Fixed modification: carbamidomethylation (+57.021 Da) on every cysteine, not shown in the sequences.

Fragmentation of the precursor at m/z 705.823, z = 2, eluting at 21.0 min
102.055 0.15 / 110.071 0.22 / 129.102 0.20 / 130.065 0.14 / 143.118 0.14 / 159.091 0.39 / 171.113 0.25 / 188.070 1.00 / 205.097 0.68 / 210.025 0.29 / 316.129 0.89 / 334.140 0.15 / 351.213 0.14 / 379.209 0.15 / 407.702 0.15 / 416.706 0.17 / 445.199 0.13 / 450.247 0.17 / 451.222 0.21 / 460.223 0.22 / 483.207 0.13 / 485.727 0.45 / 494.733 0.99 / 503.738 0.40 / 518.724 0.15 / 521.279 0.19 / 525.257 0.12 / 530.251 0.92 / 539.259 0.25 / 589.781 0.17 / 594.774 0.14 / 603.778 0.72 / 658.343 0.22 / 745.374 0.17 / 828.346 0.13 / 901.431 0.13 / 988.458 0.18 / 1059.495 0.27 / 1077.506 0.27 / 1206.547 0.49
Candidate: VAAHAAHSSSSAEW, probability 0.99
Formula: C60H87N19O21; Bonds covered: 11 of 13; Protein match: Rap guanine nucleotide exchange factor 4 (RAPGEF4, Q8WZA2); Species: Homo sapiens; Precursor neutral mass: 1409.631 Da; Stretches of unproven order: V1-A2, A3-H4
What each peak is: E immonium 102.055; H immonium 110.071; a2 143.118; W immonium 159.091; b2 171.113; y1 205.097; y2-H2O 316.129; y2 334.140; a4 351.213; b4 379.209; b9-H2O 2+ 407.702; b9 2+ 416.706; b5 450.247; b10-H2O 2+ 451.222; b10 2+ 460.223; b11-H2O 2+ 494.733; b11 2+ 503.738; b6 521.279; b12-H2O 2+ 530.251; b12 2+ 539.259; b13-H2O 2+ 594.774; b13 2+ 603.778; b7 658.343; b8 745.374; b10-H2O 901.431; b11-H2O 988.458; b12-H2O 1059.495; b12 1077.506; b13 1206.547

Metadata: The analysed material came from Homo sapiens. The sample: material: prefrontal cortex, sarkosyl-insoluble filament extract; clinical group: FTLD-TDP type C; extract: sarkosyl-insoluble, chymotrypsin digest; fraction: 1. Enzymatic digestion was performed using chymotrypsin. Note that the data were acquired on Q Exactive Plus with HCD fragmentation.